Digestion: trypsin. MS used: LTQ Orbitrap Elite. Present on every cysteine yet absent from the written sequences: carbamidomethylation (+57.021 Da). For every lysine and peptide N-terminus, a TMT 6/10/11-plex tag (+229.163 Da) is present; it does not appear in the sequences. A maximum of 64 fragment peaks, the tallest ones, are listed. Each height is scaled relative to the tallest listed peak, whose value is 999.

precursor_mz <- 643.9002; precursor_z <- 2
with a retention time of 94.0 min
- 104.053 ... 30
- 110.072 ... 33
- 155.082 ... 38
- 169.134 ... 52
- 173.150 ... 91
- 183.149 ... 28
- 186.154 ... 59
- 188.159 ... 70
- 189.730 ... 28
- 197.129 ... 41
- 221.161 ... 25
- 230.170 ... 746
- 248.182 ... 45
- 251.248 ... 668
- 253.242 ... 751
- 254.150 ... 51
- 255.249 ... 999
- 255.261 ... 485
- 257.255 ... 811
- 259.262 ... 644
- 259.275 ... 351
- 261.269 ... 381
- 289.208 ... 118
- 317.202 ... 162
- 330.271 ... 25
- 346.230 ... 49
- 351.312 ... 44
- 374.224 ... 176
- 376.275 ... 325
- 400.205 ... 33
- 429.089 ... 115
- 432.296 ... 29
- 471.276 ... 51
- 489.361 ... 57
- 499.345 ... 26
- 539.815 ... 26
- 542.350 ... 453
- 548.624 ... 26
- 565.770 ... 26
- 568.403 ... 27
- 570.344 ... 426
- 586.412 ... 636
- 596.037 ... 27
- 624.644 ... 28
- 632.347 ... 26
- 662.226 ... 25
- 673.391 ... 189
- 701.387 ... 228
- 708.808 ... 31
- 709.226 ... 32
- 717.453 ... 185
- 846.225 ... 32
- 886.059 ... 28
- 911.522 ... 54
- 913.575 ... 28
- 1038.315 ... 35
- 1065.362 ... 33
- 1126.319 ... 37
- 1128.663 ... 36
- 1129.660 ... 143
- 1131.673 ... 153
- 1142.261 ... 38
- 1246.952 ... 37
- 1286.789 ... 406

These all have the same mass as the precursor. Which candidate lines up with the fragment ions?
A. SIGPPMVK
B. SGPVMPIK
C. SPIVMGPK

B, sequence SGPVMPIK. How many b and y ions does each candidate match? 3 for A, 11 for B and 3 for C.

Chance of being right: 99%
Peak annotations: y1 376.275, y2 489.361, y3 586.412, y4 717.453, y6 913.575, b1 317.202, b2 374.224, b3 471.276, b4 570.344, b5 701.387, b7 911.522, y3-18 568.403, a1 289.208, a2 346.230, a4 542.350, a5 673.391, prec 1286.789, internal GPV 254.150, M immonium 104.053, tag ion 230.170